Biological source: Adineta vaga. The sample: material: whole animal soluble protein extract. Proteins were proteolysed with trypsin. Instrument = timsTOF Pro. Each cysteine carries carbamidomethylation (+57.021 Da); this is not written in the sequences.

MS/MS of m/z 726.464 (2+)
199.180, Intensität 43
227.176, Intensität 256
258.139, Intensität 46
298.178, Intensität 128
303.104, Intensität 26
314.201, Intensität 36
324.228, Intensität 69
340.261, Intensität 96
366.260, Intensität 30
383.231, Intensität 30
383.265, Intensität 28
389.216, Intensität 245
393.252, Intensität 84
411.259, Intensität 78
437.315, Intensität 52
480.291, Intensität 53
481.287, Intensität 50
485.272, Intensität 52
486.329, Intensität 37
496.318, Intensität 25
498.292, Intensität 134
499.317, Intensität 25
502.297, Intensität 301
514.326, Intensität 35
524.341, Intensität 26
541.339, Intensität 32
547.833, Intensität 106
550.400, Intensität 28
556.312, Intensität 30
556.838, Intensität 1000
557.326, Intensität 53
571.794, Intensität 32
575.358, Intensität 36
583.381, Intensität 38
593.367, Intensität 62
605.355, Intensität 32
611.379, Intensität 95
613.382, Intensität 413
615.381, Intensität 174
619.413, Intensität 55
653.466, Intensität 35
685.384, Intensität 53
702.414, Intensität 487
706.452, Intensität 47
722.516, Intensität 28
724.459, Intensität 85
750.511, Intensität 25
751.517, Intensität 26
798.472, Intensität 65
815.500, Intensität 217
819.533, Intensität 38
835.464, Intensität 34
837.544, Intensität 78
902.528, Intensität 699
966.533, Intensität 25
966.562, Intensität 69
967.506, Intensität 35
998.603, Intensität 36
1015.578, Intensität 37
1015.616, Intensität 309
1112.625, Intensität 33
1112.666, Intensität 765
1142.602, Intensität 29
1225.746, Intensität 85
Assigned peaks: y10++ = 556.838; y10+ = 1112.666; y8+ = 902.528; y6+ = 702.414; y11++ = 613.382; y9+ = 1015.616; y4+ = 502.297; b2+ = 227.176; y3+ = 389.216; y7+ = 815.500; y5+ = 615.381; int(PLSLS) = 498.292; int(PLS) = 298.178; y10-H2O++ = 547.833; b3+ = 340.261; int(PLSLSI) = 611.379; y11+ = 1225.746; int(LPLS) = 411.259; b8+ = 837.544; int(LLP) = 324.228; y7-NH3+ = 798.472; b6-H2O+ = 619.413; y6-NH3+ = 685.384; y4-NH3+ = 485.272; b4+ = 437.315; a2+ = 199.180; b8-H2O+ = 819.533; y9-NH3+ = 998.603; b5+ = 550.400; a7+ = 722.516; b7+ = 750.511
Proposed peptide: LLLPLSLSIINQK (99%)
Calculated mass: 1450.9123 Da | Intensity explained: 83%